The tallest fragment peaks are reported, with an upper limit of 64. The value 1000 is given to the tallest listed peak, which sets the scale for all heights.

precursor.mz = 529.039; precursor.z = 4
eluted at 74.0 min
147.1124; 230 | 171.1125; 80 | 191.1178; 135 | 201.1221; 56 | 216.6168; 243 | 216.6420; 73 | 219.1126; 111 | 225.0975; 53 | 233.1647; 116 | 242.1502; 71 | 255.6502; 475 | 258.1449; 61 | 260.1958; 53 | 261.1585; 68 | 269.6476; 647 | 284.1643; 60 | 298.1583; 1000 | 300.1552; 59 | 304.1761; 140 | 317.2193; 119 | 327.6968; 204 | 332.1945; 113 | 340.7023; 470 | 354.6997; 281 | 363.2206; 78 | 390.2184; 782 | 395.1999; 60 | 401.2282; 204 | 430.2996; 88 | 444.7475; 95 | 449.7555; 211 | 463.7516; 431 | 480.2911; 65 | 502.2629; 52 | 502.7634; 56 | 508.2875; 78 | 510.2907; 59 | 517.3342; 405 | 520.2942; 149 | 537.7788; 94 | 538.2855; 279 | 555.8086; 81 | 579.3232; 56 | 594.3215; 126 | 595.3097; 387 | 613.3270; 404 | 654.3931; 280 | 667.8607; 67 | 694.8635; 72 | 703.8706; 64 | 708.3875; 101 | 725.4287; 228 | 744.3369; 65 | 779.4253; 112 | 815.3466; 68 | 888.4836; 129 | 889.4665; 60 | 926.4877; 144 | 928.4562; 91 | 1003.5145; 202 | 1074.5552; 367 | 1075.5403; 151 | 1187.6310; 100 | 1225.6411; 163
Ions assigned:
y1 147.11
y2 260.20
y3 317.22
y4 430.30
y5 517.33
y6 654.39
y6^2+ 327.70
y7 725.43
y7^2+ 363.22
y8 888.48
y8^2+ 444.75
y9 1003.51
y9^2+ 502.26
y10 1074.56
y10^2+ 537.78
y11 1187.63
y11^2+ 594.32
y12^2+ 667.86
b2 304.18
b3 401.23
b3^2+ 201.12
b4 538.29
b4^2+ 269.65
b5 595.31
b5^2+ 298.16
b6 708.39
b6^2+ 354.70
b7 779.43
b7^2+ 390.22
b8 926.49
b8^2+ 463.75
b9^2+ 520.29
b10^2+ 555.81
b11 1225.64
b11^2+ 613.33
b12^2+ 694.86
a4 510.29
int(GI) 171.11
int(AF-CO) 191.12
int(AF) 219.11
int(HS) 225.10
int(FL-CO) 233.16
int(GIA) 242.15
int(SLG) 258.14
int(FL) 261.16
int(LAD) 300.16
int(IAF) 332.19
int(HSLG) 395.20
y9^2+ isotope 502.76
Peptide matches:
1. RFPHGIAFLADYAHSLGLK: secure
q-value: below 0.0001
Protein: Alpha-N-acetylgalactosaminidase (Naga, Q9QWR8)
Order not shown by the fragments: R1-F2

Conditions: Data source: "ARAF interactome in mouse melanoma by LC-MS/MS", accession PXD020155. Material from Mus musculus was analysed. Sample conditions: strain: NRAS-mutated mouse melanoma cells; material: cultured melanoma cells; medium: HAM F-12 with 10% fetal bovine serum; extract: anti-ARAF immunoprecipitation, on-bead tryptic digest. Proteolysis: trypsin. Instrument: Q Exactive HF-X, HCD.